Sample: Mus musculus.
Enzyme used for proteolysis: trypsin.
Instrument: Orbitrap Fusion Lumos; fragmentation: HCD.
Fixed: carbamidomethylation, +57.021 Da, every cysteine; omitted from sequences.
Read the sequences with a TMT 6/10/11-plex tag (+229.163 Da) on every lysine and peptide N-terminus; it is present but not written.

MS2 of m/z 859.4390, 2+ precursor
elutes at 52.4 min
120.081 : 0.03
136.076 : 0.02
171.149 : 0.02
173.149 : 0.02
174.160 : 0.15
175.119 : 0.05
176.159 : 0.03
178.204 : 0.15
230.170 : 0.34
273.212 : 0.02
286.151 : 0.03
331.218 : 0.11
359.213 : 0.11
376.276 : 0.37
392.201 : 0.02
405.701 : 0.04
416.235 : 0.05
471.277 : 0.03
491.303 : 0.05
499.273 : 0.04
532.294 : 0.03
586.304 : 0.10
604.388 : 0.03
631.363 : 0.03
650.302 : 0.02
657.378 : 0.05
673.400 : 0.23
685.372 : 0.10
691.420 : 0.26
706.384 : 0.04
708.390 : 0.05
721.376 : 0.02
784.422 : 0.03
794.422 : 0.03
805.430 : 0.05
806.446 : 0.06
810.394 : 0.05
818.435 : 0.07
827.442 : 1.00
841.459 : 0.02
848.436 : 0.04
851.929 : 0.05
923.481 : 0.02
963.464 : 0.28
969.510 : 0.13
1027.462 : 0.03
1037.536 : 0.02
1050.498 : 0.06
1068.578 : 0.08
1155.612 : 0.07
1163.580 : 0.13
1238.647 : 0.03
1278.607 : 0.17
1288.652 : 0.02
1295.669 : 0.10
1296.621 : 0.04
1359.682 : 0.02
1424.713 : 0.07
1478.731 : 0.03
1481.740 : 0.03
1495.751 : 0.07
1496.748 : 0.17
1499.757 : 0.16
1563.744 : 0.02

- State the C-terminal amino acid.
  Lysine [K].

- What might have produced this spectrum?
  EGM(+15.99)SVYDSLDK [99%]

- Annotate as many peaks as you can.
  imm. Y (136.076); whole tag (230.170); a1 (331.218); b1 (359.213); y1 (376.276); b2 (416.235); y2 (491.303); b3-CH4SO (499.273); b4-CH4SO (586.304); y3 (604.388); b4 (650.302); b5-CH4SO (685.372); y4 (691.420); y5 (806.446); prec-CH4SO^2 (827.442); b6-CH4SO (848.436); b7-CH4SO (963.464); y6 (969.510); b7 (1027.462); b8-CH4SO (1050.498); y7 (1068.578); y8 (1155.612); b9-CH4SO (1163.580); y9-CH4SO (1238.647); b10-CH4SO (1278.607); y10-CH4SO (1295.669)

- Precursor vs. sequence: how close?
  That is an error of -0.7 ppm, since the calculated m/z is 859.4396.